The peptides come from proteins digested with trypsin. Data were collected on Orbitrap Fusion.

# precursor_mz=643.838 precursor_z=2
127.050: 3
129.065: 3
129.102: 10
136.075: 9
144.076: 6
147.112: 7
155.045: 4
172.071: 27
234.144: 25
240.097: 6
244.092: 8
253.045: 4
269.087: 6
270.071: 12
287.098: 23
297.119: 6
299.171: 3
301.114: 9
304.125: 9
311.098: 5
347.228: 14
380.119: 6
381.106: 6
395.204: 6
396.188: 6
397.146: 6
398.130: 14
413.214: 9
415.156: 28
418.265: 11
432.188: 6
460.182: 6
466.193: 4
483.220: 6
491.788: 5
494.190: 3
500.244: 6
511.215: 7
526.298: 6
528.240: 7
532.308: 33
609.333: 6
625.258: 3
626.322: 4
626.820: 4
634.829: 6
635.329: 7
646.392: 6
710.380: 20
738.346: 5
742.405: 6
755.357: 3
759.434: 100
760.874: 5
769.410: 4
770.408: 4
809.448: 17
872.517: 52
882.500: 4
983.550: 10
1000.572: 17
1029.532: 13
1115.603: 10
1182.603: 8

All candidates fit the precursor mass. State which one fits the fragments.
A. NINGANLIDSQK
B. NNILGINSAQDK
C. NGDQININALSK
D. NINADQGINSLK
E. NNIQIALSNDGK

The answer is C.

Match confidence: almost certain
Peak annotations: {"147.112": "y1", "234.144": "y2", "347.228": "y3", "418.265": "y4", "532.308": "y5", "759.434": "y7", "872.517": "y8", "1000.572": "y9", "1115.603": "y10", "172.071": "b2", "287.098": "b3", "415.156": "b4", "528.240": "b5", "129.102": "y1-H2O", "742.405": "y7-NH3", "983.550": "y9-NH3", "491.788": "y9-H2O²⁺", "155.045": "b2-NH3", "269.087": "b3-H2O", "270.071": "b3-NH3", "397.146": "b4-H2O", "398.130": "b4-NH3", "511.215": "b5-NH3", "625.258": "b6-NH3", "738.346": "b7-NH3", "144.076": "a2", "500.244": "a5", "634.829": "p-H2O²⁺", "635.329": "p-NH3²⁺", "244.092": "int DQ", "299.171": "int INA", "301.114": "int GDQ", "413.214": "int NINA"}